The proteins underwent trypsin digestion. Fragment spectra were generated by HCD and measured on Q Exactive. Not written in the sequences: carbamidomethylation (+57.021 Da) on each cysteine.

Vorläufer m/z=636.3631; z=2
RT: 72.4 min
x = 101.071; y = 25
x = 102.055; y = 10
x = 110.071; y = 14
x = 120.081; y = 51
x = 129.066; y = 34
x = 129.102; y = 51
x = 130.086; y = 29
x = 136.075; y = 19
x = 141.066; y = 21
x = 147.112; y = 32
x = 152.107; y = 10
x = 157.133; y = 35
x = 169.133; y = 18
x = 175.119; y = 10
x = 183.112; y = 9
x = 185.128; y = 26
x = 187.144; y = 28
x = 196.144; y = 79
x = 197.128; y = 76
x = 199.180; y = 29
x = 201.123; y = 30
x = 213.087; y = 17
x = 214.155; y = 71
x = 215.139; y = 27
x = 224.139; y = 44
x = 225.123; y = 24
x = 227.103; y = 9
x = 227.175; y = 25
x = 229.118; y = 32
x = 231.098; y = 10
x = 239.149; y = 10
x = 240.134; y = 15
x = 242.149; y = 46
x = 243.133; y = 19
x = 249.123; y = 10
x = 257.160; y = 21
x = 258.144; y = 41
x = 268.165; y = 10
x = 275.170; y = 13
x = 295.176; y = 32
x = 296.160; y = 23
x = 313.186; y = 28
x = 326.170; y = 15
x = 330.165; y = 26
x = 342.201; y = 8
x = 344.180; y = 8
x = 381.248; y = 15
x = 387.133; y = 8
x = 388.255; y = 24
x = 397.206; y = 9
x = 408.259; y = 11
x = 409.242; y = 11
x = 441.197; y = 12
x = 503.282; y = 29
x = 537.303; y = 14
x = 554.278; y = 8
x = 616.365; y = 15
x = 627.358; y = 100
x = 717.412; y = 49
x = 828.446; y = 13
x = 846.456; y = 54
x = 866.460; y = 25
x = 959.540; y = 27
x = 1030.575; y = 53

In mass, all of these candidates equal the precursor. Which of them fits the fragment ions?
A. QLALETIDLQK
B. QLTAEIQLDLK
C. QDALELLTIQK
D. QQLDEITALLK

Final answer: A, QLALETIDLQK. The b and y ion matches total 11 for A, 4 for B, 3 for C and 1 for D.

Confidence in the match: high
Ion assignments: 147.112 (y1) | 275.170 (y2) | 388.255 (y3) | 503.282 (y4) | 616.365 (y5) | 717.412 (y6) | 846.456 (y7) | 959.540 (y8) | 1030.575 (y9) | 242.149 (b2) | 313.186 (b3) | 129.102 (y1-H2O) | 130.086 (y1-NH3) | 257.160 (y2-H2O) | 258.144 (y2-NH3) | 828.446 (y7-H2O) | 224.139 (b2-H2O) | 225.123 (b2-NH3) | 295.176 (b3-H2O) | 296.160 (b3-NH3) | 408.259 (b4-H2O) | 409.242 (b4-NH3) | 537.303 (b5-H2O) | 866.460 (b8-H2O) | 101.071 (a1) | 214.155 (a2) | 627.358 (precursor-H2O++) | 157.133 (int(LA-CO)) | 185.128 (int(LA)) | 187.144 (int(TI-CO)) | 197.128 (int(TI-H2O)) | 201.123 (int(ID-CO)) | 213.087 (int(ET-H2O)) | 215.139 (int(TI)) | 229.118 (int(ID)) | 231.098 (int(ET)) | 243.133 (int(LE)) | 326.170 (int(LET-H2O)) | 330.165 (int(TID)) | 342.201 (int(IDL)) | 344.180 (int(LET)) | 102.055 (imm E)